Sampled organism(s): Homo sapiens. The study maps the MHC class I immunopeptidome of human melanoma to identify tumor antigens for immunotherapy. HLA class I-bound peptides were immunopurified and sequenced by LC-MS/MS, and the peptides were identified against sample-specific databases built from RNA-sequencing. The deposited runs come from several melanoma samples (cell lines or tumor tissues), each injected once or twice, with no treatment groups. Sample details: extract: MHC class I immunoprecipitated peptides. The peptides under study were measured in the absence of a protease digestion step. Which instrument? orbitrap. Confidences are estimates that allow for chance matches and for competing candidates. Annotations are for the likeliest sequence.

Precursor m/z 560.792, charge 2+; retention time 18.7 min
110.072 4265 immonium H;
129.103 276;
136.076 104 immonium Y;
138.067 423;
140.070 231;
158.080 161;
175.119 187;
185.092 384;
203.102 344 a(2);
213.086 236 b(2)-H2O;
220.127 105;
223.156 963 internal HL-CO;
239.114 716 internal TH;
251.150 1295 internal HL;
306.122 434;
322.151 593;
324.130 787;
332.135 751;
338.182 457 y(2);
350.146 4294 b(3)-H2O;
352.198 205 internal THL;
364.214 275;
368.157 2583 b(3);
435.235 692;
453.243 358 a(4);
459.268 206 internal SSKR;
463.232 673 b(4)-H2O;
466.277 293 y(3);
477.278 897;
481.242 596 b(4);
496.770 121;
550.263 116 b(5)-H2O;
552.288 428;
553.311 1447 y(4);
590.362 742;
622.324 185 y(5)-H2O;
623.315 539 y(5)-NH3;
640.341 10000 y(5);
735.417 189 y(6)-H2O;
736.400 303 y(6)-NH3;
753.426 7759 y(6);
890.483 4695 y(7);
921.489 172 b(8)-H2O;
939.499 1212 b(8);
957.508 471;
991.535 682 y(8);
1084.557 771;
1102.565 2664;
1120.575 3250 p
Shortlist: {"ETHLSSKRY": "very high, 99%"}
Elemental formula: C48H77N15O16
Theoretical neutral mass: 1119.5673 Da
Explained intensity: 81%
From protein: L-dopachrome tautomerase (DCT, P40126)
Position in protein: 507-515
Taxon: Homo sapiens